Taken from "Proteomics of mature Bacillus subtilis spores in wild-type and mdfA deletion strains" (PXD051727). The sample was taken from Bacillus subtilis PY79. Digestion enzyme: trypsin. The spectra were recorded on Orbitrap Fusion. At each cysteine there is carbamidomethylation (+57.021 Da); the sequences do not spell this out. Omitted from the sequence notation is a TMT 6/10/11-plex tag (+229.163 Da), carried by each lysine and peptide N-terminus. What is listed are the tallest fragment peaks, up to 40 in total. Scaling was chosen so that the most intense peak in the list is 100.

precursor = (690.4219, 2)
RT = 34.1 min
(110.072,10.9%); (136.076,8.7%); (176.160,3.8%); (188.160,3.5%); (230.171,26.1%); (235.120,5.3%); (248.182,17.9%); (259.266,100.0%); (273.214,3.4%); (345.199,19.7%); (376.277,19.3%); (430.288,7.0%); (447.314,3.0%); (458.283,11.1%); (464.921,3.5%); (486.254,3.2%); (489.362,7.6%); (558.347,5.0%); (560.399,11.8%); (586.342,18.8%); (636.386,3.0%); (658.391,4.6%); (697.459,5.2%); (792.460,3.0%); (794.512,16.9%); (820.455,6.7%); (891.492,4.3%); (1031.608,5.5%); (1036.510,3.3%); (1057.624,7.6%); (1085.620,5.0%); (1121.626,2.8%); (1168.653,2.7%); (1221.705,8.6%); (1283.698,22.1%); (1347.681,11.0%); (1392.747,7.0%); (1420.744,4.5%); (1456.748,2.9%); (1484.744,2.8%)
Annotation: 376.277 y(1), 489.362 y(2), 560.399 y(3), 697.459 y(4), 794.512 y(5), 345.199 b(1), 458.283 b(2), 586.342 b(3), 820.455 b(5), 891.492 b(6), 430.288 a(2), 558.347 a(3), 792.460 a(5), 110.072 immonium H, 230.171 cleaved tag
Possible sequences:
- DIQPHAIK | 0.99
PTMs: only the fixed ones
Formula: C57[13C]8H108N14[15N]2O16
Bonds covered: 7 of 7
Protein's organism: Bacillus subtilis
Measured neutral mass: 1378.829 Da
Order not shown by the fragments: none